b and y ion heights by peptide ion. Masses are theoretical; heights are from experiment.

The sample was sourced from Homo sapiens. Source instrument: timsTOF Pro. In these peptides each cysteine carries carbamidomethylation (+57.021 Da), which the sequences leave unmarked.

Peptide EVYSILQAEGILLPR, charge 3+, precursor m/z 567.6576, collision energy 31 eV
mz:272.172 ab:100 = y(2);
mz:498.340 ab:83 = y(4);
mz:592.298 ab:71 = b(5);
mz:611.424 ab:33 = y(5);
mz:668.445 ab:85 = y(6);
mz:797.488 ab:35 = y(7);
mz:868.525 ab:62 = y(8);
mz:1033.520 ab:47 = b(9);
mz:1109.668 ab:18 = y(10)

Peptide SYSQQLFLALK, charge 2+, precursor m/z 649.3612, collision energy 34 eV
mz:251.103 ab:42 = b(2);
mz:260.197 ab:45 = y(2);
mz:331.234 ab:100 = y(3);
mz:444.318 ab:27 = y(4);
mz:591.386 ab:70 = y(5);
mz:704.471 ab:46 = y(6);
mz:832.529 ab:41 = y(7);
mz:960.588 ab:11 = y(8);
mz:1047.620 ab:53 = y(9)

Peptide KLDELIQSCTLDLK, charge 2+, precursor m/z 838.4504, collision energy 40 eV
mz:260.197 ab:64 = y(2);
mz:357.213 ab:44 = b(3);
mz:375.224 ab:54 = y(3);
mz:486.256 ab:13 = b(4);
mz:488.308 ab:57 = y(4);
mz:589.356 ab:41 = y(5);
mz:599.340 ab:100 = b(5);
mz:712.424 ab:36 = b(6);
mz:749.386 ab:10 = y(6);
mz:836.418 ab:23 = y(7);
mz:840.483 ab:56 = b(7);
mz:927.515 ab:52 = b(8);
mz:964.477 ab:42 = y(8);
mz:1077.561 ab:27 = y(9);
mz:1087.545 ab:23 = b(9);
mz:1190.645 ab:10 = y(10);
mz:1301.677 ab:12 = b(11);
mz:1416.704 ab:29 = b(12);
mz:1434.714 ab:24 = y(12)

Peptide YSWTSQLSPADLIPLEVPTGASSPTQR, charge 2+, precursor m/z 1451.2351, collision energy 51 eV
mz:501.278 ab:26 = y(4);
mz:538.230 ab:74 = b(4);
mz:625.262 ab:49 = b(5);
mz:675.342 ab:100 = y(6);
mz:753.320 ab:42 = b(6);
mz:803.401 ab:14 = y(8);
mz:866.404 ab:86 = b(7);
mz:953.436 ab:68 = b(8);
mz:1001.501 ab:99 = y(10);
mz:1100.569 ab:43 = y(11);
mz:1121.526 ab:13 = b(10);
mz:1229.612 ab:15 = y(12);
mz:1349.637 ab:12 = b(12);
mz:1439.749 ab:57 = y(14);
mz:1462.721 ab:62 = b(13)